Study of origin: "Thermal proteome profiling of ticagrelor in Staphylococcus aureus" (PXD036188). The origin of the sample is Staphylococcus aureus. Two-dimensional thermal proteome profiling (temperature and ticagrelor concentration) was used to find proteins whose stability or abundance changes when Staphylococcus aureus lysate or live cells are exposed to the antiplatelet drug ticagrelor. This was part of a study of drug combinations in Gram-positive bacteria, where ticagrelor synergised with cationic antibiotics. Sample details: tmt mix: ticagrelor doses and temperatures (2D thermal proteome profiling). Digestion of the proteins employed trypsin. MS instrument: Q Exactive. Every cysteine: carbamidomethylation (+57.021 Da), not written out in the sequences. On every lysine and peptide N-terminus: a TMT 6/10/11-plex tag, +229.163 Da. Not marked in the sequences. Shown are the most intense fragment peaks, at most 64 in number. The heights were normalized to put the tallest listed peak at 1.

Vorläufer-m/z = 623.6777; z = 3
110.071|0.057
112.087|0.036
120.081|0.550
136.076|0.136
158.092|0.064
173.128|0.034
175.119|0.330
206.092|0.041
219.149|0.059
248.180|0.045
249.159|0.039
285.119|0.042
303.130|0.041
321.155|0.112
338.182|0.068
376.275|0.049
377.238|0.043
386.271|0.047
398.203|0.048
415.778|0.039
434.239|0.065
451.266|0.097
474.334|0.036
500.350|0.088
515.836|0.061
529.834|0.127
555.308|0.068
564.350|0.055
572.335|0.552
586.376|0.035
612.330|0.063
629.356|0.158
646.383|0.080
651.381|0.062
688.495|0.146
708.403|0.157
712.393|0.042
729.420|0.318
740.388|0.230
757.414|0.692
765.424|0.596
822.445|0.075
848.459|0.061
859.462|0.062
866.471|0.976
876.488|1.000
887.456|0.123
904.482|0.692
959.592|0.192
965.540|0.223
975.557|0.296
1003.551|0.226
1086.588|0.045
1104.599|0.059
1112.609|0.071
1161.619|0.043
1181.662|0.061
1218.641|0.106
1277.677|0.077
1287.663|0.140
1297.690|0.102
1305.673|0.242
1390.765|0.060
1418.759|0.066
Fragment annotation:
m/z 175.12: y1
m/z 338.18: y2
m/z 451.27: y3
m/z 564.35: y4
m/z 651.38: y5
m/z 708.40: y6
m/z 765.42: y7
m/z 866.47: y8
m/z 965.54: y9
m/z 1112.61: y10
m/z 1297.69: y12
m/z 386.27: b1
m/z 572.34: b3
m/z 629.36: b4
m/z 757.41: b5
m/z 904.48: b6
m/z 1003.55: b7
m/z 1104.60: b8
m/z 1161.62: b9
m/z 1218.64: b10
m/z 1305.67: b11
m/z 1418.76: b12
m/z 158.09: y1-NH3
m/z 321.16: y2-NH3
m/z 434.24: y3-NH3
m/z 848.46: y8-H2O
m/z 555.31: b3-NH3
m/z 612.33: b4-NH3
m/z 740.39: b5-NH3
m/z 887.46: b6-NH3
m/z 1086.59: b8-H2O
m/z 1287.66: b11-H2O
m/z 729.42: a5
m/z 876.49: a6
m/z 975.56: a7
m/z 1277.68: a11
m/z 1390.77: a12
m/z 303.13: internal TGGS
m/z 112.09: imm. R-NH3
m/z 120.08: imm. F
m/z 136.08: imm. Y
First choice: RADGQFVTGGSILYR
How sure: 99%
Modified residues: only the fixed ones
Cleavages seen: 13 of 14
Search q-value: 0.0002
Precursor neutral mass: 1868.011 Da